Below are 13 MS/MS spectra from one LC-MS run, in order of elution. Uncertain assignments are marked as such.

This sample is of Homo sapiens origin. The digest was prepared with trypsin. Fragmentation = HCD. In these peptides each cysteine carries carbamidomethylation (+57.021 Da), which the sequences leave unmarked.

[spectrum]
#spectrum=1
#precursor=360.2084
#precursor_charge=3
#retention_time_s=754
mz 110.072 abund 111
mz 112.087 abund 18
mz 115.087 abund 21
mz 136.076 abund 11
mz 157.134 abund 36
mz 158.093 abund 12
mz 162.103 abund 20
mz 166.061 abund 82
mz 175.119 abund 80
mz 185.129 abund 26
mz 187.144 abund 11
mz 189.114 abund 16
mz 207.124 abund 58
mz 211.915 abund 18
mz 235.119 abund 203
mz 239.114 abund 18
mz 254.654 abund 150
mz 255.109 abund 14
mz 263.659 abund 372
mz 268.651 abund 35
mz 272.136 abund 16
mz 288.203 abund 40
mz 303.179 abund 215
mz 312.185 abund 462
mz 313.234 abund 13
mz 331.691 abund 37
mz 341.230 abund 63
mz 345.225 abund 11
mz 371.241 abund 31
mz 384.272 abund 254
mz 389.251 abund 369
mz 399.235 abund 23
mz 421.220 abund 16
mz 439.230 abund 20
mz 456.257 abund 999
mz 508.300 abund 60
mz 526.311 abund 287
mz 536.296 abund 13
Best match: ALRDPHTLR
Confidence: secure, 99%
Alternative assignments: -
Elemental formula: C46H79N17O13 | Calculated monoisotopic mass: 1077.6043 Da | Observed mass: 1077.603 Da
Peak annotations: imm. H = 110.072; imm. R-NH3 = 112.087; a2 = 157.134; y1-NH3 = 158.093; y1 = 175.119; b2 = 185.129; internal PH-CO = 207.124; internal PH = 235.119; internal HT = 239.114; y4-H2O++ = 254.654; y4++ = 263.659; internal RD = 272.136; y2 = 288.203; y5-H2O++ = 303.179; y5++ = 312.185; a3 = 313.234; b3 = 341.230; y3-H2O = 371.241; y3 = 389.251; b4-NH3 = 439.230; b4 = 456.257; y4-H2O = 508.300; y4 = 526.311

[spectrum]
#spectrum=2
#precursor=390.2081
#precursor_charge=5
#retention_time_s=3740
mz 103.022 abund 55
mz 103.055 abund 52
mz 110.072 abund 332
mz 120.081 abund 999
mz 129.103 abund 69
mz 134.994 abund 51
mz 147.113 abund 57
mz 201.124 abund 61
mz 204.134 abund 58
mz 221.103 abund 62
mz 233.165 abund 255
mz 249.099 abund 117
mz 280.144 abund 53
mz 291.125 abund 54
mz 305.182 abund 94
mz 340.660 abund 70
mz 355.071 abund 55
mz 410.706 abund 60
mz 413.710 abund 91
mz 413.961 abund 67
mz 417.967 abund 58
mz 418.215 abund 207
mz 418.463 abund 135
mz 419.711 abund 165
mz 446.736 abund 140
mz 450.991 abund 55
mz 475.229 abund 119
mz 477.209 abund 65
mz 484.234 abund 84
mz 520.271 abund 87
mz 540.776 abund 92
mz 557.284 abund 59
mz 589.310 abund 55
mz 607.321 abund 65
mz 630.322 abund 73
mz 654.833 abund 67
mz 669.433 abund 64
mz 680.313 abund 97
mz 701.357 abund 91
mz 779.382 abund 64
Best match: FIQHLDLIEHASTHTGK
Confidence: secure, 99%
Alternative assignments: -
Elemental formula: C87H135N25O26 | Calculated monoisotopic mass: 1946.0010 Da | Observed mass: 1946.004 Da
Peak annotations: imm. H = 110.072; imm. F = 120.081; y1-H2O = 129.103; y1 = 147.113; y2 = 204.134; a2 = 233.165; y8+++ = 280.144; y3 = 305.182; y8-H2O++ = 410.706; y8++ = 419.711; y9-H2O++ = 475.229; y9++ = 484.234; y14+++ = 520.271; y10++ = 540.776; y6 = 630.322; y12++ = 654.833; y7 = 701.357

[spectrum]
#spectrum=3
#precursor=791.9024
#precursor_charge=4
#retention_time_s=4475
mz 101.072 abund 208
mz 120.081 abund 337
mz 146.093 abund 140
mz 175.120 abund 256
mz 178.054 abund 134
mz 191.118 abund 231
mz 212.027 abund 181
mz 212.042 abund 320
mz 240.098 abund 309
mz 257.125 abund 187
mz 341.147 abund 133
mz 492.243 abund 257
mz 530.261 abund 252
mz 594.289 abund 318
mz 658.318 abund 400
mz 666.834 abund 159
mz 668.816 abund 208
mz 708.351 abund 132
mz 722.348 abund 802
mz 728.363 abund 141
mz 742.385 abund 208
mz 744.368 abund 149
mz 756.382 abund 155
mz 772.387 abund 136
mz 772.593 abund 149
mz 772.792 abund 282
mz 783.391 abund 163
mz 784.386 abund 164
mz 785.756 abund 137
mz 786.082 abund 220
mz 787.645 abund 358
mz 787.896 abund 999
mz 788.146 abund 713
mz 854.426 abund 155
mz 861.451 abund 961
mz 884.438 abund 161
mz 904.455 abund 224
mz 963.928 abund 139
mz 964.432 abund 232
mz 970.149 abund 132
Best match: (pyro)-QQRPGPHFQQQQPLNLSQAQQHITTDR
Confidence: probable, 90%
Alternative assignments: -
Elemental formula: C135H210N46O43 | Calculated monoisotopic mass: 3163.5660 Da | Observed mass: 3163.580 Da
Peak annotations: imm. Q = 101.072; imm. F = 120.081; y1 = 175.120; b2 = 240.098; internal QQ = 257.125; y4 = 492.243; b9++ = 530.261; b10++ = 594.289; b11++ = 658.318; b12++ = 722.348; y6 = 742.385; y13++ = 756.382; b7 = 784.386; prec-NH3++++ = 787.645; prec-NH3++++ isotope = 787.896; prec-NH3++++ 2nd isotope = 788.146; y15++ = 861.451; b15++ = 884.438

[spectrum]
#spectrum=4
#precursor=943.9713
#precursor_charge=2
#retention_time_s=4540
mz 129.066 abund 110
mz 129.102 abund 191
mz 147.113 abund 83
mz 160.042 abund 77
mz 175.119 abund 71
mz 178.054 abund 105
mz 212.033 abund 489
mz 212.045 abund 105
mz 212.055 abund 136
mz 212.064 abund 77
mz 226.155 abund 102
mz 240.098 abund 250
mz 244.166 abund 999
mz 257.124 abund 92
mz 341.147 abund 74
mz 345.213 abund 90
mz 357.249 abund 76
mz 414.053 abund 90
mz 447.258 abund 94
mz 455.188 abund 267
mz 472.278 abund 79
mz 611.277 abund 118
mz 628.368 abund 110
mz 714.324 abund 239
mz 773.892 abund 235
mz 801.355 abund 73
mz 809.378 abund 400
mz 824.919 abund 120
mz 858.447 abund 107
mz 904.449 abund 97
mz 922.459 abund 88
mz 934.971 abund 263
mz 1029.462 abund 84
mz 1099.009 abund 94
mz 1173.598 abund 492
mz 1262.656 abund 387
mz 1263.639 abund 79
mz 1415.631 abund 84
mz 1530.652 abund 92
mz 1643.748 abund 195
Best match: (carb)-PADKMKSDITEGVDIPK
Confidence: probable, 90%
Alternative assignments: -
Elemental formula: C80H135N21O29S | Calculated monoisotopic mass: 1885.9455 Da | Observed mass: 1885.928 Da
Peak annotations: y1-H2O = 129.102; y1 = 147.113; y2-H2O = 226.155; y2 = 244.166; y3 = 357.249; y4 = 472.278; y6 = 628.368; prec-H2O++ = 934.971; y11 = 1173.598

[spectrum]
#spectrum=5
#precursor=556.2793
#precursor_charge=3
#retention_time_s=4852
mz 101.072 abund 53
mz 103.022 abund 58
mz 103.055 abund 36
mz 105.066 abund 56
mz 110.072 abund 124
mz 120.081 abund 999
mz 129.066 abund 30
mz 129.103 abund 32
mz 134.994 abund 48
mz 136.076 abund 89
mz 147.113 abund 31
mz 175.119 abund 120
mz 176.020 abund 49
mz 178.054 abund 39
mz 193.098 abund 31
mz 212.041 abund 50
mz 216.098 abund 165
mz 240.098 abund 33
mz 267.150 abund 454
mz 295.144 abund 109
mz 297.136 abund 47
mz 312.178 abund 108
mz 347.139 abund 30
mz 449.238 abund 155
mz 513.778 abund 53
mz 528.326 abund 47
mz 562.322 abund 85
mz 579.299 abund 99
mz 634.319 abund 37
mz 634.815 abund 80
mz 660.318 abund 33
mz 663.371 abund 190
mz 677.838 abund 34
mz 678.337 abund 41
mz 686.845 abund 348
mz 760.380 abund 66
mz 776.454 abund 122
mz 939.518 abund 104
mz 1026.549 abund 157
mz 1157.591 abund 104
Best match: FFSQMSYLTIHHR
Confidence: secure, 99%
Alternative assignments: -
Elemental formula: C77H111N21O19S | Calculated monoisotopic mass: 1665.8086 Da | Observed mass: 1665.816 Da
Peak annotations: imm. Q = 101.072; imm. H = 110.072; imm. F = 120.081; imm. Y = 136.076; y1 = 175.119; internal SQ = 216.098; a2 = 267.150; b2 = 295.144; y2 = 312.178; internal SQM = 347.139; y3 = 449.238; y8++ = 513.778; y4 = 562.322; y9++ = 579.299; y10-H2O++ = 634.319; y10-NH3++ = 634.815; y5 = 663.371; y11-H2O++ = 677.838; y11-H2O++ isotope = 678.337; y11++ = 686.845; y12++ = 760.380; y6 = 776.454; y7 = 939.518; y8 = 1026.549; y9 = 1157.591

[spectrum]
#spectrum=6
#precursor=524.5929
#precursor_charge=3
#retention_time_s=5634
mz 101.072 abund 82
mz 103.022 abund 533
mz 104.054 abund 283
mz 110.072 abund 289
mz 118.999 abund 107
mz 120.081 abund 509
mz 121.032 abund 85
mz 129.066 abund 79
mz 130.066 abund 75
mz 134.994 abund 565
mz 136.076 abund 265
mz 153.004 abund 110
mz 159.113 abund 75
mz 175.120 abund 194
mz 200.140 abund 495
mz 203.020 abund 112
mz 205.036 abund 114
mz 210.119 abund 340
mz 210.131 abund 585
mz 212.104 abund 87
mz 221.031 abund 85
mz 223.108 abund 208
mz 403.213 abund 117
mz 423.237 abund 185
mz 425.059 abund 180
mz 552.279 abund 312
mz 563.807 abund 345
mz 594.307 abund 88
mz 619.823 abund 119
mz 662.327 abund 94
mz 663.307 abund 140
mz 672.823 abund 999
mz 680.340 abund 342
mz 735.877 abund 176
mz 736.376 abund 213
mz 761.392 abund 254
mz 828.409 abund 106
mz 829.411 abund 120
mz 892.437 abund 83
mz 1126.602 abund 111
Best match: NLYRDVMQETFR
Confidence: secure, 99%
Alternative assignments: -
Elemental formula: C68H106N20O21S | Calculated monoisotopic mass: 1570.7562 Da | Observed mass: 1570.757 Da
Peak annotations: imm. Q = 101.072; imm. M = 104.054; imm. F = 120.081; imm. Y = 136.076; y1 = 175.120; a2 = 200.140; y3 = 423.237; y4 = 552.279; b5 = 662.327; y5-NH3 = 663.307; y10++ = 672.823; y5 = 680.340; b6 = 761.392; b7 = 892.437

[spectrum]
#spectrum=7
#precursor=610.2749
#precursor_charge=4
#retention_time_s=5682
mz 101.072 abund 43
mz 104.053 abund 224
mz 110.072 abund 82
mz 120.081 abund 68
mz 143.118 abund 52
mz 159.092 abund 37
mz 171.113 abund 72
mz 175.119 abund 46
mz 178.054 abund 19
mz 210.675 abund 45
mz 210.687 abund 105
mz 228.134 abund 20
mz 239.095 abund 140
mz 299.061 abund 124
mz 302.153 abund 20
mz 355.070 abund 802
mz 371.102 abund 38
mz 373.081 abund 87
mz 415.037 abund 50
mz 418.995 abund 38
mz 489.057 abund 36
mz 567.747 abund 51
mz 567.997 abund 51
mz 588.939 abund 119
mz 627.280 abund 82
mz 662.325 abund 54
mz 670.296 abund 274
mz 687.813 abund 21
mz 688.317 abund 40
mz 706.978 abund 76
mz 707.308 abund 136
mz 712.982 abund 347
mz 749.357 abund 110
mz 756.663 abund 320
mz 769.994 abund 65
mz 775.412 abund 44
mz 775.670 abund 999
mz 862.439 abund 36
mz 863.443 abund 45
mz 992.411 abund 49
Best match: LGMQEDLEEMRREEEEMQR
Confidence: probable, 90%
Alternative assignments: -
Elemental formula: C96H160N30O38S3 | Calculated monoisotopic mass: 2437.0672 Da | Observed mass: 2437.070 Da
Peak annotations: imm. Q = 101.072; imm. M = 104.053; a2 = 143.118; b2 = 171.113; y1 = 175.119; b3 = 302.153; y17++++ = 567.747; y17++++ isotope = 567.997; y13+++ = 588.939; y14+++ = 627.280; y15+++ = 670.296; y10-H2O++ = 688.317; y16+++ = 712.982; y17+++ = 756.663; y18+++ = 775.670

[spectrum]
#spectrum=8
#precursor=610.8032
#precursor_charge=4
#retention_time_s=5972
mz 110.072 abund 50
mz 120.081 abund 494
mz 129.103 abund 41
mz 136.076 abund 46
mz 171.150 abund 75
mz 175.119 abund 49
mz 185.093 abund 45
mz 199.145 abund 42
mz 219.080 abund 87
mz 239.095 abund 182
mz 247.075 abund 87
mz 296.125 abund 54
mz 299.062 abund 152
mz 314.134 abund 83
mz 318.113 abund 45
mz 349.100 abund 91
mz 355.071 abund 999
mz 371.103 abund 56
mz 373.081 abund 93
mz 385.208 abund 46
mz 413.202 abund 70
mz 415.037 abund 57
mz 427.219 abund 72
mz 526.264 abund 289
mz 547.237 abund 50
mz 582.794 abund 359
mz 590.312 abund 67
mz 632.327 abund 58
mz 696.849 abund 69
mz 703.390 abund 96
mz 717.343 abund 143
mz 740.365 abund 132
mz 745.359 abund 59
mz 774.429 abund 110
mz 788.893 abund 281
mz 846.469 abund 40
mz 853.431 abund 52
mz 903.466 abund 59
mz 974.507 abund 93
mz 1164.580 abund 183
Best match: VVCGMLGFPSEVPVDSHYYRK
Confidence: probable, 90%
Alternative assignments: -
Elemental formula: C110H166N28O31S2 | Calculated monoisotopic mass: 2439.1715 Da | Observed mass: 2439.184 Da
Peak annotations: imm. H = 110.072; imm. F = 120.081; y1-H2O = 129.103; imm. Y = 136.076; a2 = 171.150; internal PS = 185.093; b2 = 199.145; internal PSE-H2O = 296.125; internal PSE = 314.134; internal CGM = 349.100; internal PSEV = 413.202; y6++ = 427.219; y13+++ = 526.264; b5 = 547.237; y9++ = 582.794; y10++ = 632.327; y11++ = 696.849; b7 = 717.343; y12++ = 740.365; y13++ = 788.893; y6 = 853.431; y9 = 1164.580

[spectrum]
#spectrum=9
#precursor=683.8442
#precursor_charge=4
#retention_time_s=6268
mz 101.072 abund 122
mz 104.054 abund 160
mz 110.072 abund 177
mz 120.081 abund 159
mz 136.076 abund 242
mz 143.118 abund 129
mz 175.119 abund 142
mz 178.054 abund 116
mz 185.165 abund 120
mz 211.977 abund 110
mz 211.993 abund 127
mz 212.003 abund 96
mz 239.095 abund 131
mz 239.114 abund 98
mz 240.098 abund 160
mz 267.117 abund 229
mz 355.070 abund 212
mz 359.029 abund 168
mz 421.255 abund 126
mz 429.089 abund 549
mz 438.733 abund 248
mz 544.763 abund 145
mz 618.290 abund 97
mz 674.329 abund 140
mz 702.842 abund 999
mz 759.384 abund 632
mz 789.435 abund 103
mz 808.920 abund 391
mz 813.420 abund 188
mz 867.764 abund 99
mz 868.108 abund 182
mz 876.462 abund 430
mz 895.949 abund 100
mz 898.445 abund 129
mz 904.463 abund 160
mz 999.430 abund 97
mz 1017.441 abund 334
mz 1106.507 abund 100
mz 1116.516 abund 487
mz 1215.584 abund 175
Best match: MYVAHVGDSGVVLGIQDDPKDDFVR
Confidence: probable, 90%
Alternative assignments: -
Elemental formula: C120H186N32O39S | Calculated monoisotopic mass: 2731.3276 Da | Observed mass: 2731.348 Da
Peak annotations: imm. Q = 101.072; imm. M = 104.054; imm. H = 110.072; imm. F = 120.081; imm. Y = 136.076; y1 = 175.119; a2 = 267.117; y3 = 421.255; y7++ = 438.733; y11++ = 674.329; y12++ = 702.842; y13++ = 759.384; y14++ = 808.920; y23+++ = 813.420; y24+++ = 867.764; y7 = 876.462; b10-H2O = 999.430; b10 = 1017.441; y9 = 1106.507; b11 = 1116.516; b12 = 1215.584

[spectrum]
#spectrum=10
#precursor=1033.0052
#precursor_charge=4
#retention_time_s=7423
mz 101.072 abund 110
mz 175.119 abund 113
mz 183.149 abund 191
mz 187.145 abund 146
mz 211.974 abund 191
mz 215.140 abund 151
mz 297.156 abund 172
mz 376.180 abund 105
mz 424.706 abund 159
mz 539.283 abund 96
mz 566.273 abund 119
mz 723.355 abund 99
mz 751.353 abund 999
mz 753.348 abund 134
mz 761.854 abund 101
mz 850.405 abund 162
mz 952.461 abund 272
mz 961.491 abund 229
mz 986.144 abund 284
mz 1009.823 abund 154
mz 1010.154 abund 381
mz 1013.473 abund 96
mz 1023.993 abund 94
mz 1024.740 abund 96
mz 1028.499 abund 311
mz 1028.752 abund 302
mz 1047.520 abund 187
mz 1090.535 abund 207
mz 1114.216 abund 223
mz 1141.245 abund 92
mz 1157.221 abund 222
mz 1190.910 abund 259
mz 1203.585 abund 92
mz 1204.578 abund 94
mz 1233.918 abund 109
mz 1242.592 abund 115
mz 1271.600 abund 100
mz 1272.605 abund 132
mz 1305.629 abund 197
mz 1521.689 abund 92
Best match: TLTNQTEAELATPEGIYERPVDYLPERDVYESLCR as its M+1 isotope
Confidence: probable, 85%
Alternative assignments: -
Elemental formula: C179H279N47O63S | Calculated monoisotopic mass: 4126.9794 Da | Observed mass: 4127.992 Da (M+1 peak)
Peak annotations: imm. Q = 101.072; y1 = 175.119; a2 = 187.145; b2 = 215.140; y13++ = 850.405; y23+++ = 952.461; y24+++ = 986.144; y25+++ = 1009.823; y25+++ isotope = 1010.154; prec-NH3++++ = 1028.499; prec-NH3++++ isotope = 1028.752; y26+++ = 1047.520; y27+++ = 1090.535; y28+++ = 1114.216; y29+++ = 1157.221; y30+++ = 1190.910; y32+++ = 1271.600

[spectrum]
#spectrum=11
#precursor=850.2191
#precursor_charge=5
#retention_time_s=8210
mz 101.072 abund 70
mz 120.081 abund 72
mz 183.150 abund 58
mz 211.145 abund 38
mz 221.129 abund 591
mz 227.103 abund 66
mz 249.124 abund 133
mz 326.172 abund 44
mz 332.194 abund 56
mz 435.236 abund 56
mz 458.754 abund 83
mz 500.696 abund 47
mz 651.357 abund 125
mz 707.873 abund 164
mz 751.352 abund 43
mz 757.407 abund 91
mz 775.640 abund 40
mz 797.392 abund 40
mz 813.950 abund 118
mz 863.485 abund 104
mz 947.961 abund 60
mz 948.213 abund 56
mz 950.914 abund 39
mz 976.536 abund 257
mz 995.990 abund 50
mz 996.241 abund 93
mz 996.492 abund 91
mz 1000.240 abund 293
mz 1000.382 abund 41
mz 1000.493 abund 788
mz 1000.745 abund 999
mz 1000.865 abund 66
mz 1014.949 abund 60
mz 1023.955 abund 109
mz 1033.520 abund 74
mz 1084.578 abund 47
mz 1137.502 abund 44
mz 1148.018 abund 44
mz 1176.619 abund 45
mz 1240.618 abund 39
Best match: TFPLCFDDHDPAVIHENASQPEVLVPIRLDMEIDGQK as its M+1 isotope
Confidence: uncertain, 55%
Alternative assignments: -
Observed mass: 4246.059 Da (M+1 peak)
Peak annotations: imm. Q = 101.072; imm. F = 120.081; a2 = 221.129; b2 = 249.124; internal PEV = 326.172; y3 = 332.194; y17+++ = 651.357; y12++ = 707.873; y13++ = 757.407; y14++ = 813.950; y15++ = 863.485; y17++ = 976.536; b20++ = 1148.018; y21++ = 1176.619

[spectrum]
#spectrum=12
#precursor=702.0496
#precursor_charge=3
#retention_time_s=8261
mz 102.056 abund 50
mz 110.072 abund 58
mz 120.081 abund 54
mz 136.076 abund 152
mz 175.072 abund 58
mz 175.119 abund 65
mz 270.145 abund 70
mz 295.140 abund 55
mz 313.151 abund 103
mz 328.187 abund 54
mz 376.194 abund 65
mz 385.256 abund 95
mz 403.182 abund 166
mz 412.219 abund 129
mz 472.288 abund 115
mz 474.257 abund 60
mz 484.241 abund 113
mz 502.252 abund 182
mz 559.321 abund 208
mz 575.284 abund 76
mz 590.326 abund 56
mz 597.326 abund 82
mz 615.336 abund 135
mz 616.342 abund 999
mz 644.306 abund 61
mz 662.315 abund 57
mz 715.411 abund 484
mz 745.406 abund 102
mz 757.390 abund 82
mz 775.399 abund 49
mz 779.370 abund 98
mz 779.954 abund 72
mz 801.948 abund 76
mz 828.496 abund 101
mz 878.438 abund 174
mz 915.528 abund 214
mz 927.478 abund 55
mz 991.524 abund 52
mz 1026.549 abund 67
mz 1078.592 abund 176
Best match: SSLDVLPSQVYSLVGSSPLR
Confidence: secure, 99%
Alternative assignments: -
Elemental formula: C93H154N24O31 | Calculated monoisotopic mass: 2103.1212 Da | Observed mass: 2103.127 Da
Peak annotations: imm. Y = 136.076; b2 = 175.072; y1 = 175.119; b3-H2O = 270.145; internal PSQ-H2O = 295.140; internal PSQ = 313.151; internal LDV = 328.187; y3 = 385.256; b4 = 403.182; internal PSQV = 412.219; y4 = 472.288; a5 = 474.257; b5-H2O = 484.241; b5 = 502.252; y5 = 559.321; internal PSQVY = 575.284; b6-H2O = 597.326; b6 = 615.336; y6 = 616.342; internal PSQVYS = 662.315; y7 = 715.411; y14++ = 745.406; y15++ = 801.948; y8 = 828.496; y9 = 915.528; b9 = 927.478; b10 = 1026.549; y10 = 1078.592

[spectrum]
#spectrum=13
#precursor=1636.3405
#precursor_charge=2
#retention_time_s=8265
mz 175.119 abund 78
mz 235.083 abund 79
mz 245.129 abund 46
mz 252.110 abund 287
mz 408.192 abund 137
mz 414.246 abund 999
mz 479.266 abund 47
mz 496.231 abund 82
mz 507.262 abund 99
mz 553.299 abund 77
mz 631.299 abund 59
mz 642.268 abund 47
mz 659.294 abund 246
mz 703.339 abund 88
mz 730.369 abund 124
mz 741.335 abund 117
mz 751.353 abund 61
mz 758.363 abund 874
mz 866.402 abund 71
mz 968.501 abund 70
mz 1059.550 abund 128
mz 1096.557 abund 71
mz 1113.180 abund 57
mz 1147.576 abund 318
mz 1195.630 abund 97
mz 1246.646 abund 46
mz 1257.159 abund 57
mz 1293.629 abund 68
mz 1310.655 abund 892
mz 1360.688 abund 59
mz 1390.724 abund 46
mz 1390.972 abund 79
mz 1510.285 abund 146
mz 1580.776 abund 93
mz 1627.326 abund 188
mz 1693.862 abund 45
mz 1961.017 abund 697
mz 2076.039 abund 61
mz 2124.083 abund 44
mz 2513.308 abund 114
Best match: NHPFYVPLGAVDPGLLGYNVPALYSSDPAAR as its M+1 isotope
Confidence: probable, 90%
Alternative assignments: -
Elemental formula: C152H224N38O43 | Calculated monoisotopic mass: 3269.6509 Da | Observed mass: 3270.666 Da (M+1 peak)
Peak annotations: y1 = 175.119; b2-NH3 = 235.083; internal PF = 245.129; b2 = 252.110; internal PFY = 408.192; y4 = 414.246; b4 = 496.231; internal PFYV = 507.262; internal PLGAVD = 553.299; a5 = 631.299; b5-NH3 = 642.268; b5 = 659.294; y7 = 703.339; a6 = 730.369; b6-NH3 = 741.335; b6 = 758.363; y8 = 866.402; b8 = 968.501; b10 = 1096.557; y11 = 1147.576; b11 = 1195.630; y12 = 1246.646; y25++ = 1257.159; b12-NH3 = 1293.629; b12 = 1310.655; y13 = 1360.688; y29++ = 1510.285; y15 = 1580.776; prec-NH3++ = 1627.326; y16 = 1693.862; y19 = 1961.017; y20 = 2076.039; b20 = 2124.083; y25 = 2513.308